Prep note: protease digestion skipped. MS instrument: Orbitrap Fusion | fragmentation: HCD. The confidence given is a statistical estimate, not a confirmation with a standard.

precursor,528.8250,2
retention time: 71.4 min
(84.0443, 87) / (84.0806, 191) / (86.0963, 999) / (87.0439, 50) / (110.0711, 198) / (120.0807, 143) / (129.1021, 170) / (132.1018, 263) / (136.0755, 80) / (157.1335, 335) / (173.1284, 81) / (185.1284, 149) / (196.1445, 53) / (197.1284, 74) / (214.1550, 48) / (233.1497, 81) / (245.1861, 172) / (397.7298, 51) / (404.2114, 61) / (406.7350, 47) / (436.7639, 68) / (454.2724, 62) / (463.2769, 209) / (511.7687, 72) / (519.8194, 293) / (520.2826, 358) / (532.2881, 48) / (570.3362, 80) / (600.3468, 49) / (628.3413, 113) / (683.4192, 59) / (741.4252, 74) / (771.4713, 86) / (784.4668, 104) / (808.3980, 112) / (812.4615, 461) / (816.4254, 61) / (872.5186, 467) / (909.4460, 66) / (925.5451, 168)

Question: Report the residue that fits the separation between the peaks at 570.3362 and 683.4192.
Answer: A gap of 113.0830 fits leucine or isoleucine (L/I), residue mass 113.0841.

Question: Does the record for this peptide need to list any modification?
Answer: The answer is no.

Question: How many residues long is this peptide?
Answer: The peptide has 9 residues.

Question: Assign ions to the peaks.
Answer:
- y1, 132.1018
- y2, 245.1861
- y6, 771.4713
- y7, 872.5186
- y7²⁺, 436.7639
- b2, 185.1284
- b5, 570.3362
- b6, 683.4192
- b7, 812.4615
- b7²⁺, 406.7350
- b8, 925.5451
- b8²⁺, 463.2769
- b7-H2O²⁺, 397.7298
- b8-H2O²⁺, 454.2724
- a2, 157.1335
- a7, 784.4668
- precursor-H2O²⁺, 519.8194
- immonium E-H2O, 84.0443
- immonium L/I, 86.0963

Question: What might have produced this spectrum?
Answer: ALTQRLELL
Est. probability: 99%
Runners-up: none

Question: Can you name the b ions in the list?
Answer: b2, b5, b6, b7 and b8.

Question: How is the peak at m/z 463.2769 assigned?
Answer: The ion b8²⁺ gives the peak at m/z 463.2769; it corresponds to the first 8 residues (ALTQRLEL), charge 2+.

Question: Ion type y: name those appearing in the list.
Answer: y1, y2, y6 and y7.

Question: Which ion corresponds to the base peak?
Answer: The signal at m/z 86.0963 corresponds to immonium L/I, namely the immonium ion of leucine or isoleucine.